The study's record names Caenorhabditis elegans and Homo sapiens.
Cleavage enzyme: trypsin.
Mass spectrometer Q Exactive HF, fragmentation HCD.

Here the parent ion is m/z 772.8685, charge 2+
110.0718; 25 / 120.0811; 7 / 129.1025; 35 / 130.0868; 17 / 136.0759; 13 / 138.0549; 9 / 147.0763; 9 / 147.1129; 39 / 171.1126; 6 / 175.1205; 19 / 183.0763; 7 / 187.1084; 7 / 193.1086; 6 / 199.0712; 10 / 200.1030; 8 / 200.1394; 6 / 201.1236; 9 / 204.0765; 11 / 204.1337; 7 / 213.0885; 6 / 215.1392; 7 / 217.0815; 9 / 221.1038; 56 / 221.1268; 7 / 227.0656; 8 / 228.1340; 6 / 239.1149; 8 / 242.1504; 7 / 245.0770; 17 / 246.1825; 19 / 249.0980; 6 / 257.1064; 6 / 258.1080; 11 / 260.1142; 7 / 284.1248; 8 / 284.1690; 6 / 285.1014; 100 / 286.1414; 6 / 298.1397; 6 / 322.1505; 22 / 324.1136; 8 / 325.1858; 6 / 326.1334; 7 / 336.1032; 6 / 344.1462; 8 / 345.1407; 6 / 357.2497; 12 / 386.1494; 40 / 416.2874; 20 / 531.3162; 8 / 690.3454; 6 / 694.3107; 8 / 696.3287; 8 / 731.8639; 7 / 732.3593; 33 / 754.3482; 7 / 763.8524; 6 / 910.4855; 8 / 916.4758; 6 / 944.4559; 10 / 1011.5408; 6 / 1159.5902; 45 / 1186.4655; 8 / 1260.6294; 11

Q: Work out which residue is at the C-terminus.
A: Lysine, i.e. K.

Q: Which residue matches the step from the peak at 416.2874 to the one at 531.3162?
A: Spacing 115.0288 -> aspartate (D), residue mass 115.0269.

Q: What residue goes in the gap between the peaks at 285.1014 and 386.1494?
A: With a residue mass of 101.0477, threonine (T) matches the gap of 101.0480.

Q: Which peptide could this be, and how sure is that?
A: M[Oxidation]HTPDDTTVDGIVK (confidence 0.99)

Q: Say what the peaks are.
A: {"110.0718": "imm(H)", "129.1025": "y1-H2O", "130.0868": "y1-NH3", "147.1129": "y1", "171.1126": "int(GI)", "199.0712": "int(DT-H2O)", "201.1236": "int(TV)", "213.0885": "int(PD)", "217.0815": "int(DT)", "221.1038": "b2-CH4SO", "239.1149": "int(HT)", "246.1825": "y2", "257.1064": "a2", "285.1014": "b2", "286.1414": "int(DGI)", "322.1505": "b3-CH4SO", "386.1494": "b3", "416.2874": "y4", "531.3162": "y5", "690.3454": "y13-H2O^2+", "763.8524": "prec-H2O^2+", "1159.5902": "y11", "1186.4655": "b11", "1260.6294": "y12"}

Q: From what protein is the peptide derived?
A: Activin types I and II receptor domain-containing protein (CELE_D1053.4, Q7YX64, Caenorhabditis elegans), residues 52 to 65.

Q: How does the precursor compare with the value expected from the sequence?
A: m/z (calc) = 772.8667; error = +2.3 ppm.